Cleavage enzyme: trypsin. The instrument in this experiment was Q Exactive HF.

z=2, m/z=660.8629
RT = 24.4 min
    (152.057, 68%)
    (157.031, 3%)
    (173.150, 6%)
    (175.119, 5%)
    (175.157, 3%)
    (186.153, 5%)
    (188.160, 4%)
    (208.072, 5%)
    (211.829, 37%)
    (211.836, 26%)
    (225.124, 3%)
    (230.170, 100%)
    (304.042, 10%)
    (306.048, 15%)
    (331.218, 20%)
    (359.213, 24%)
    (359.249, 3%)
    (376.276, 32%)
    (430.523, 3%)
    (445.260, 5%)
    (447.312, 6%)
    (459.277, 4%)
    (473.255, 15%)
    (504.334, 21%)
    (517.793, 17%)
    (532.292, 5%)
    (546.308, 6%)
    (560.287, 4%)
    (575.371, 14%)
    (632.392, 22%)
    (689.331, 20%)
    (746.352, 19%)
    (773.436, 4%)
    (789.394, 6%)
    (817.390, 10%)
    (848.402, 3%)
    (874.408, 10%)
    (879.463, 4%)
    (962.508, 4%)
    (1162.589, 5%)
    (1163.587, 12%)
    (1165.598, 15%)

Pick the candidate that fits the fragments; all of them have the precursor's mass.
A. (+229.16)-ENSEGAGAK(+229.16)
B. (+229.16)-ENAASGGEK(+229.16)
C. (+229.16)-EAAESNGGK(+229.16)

Candidate A: (+229.16)-ENSEGAGAK(+229.16). How many b and y ions does each candidate match? 13 for A, 4 for B and 3 for C.

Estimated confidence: firm
Interpreted peaks: whole tag at 230.170; a1 at 331.218; b1 at 359.213; y1-NH3 at 359.249; y1 at 376.276; a2 at 445.260; y2 at 447.312; b2 at 473.255; y3 at 504.334; a3 at 532.292; b3 at 560.287; y4 at 575.371; y5 at 632.392; b4 at 689.331; b5 at 746.352; a6 at 789.394; b6 at 817.390; b7 at 874.408; y8 at 962.508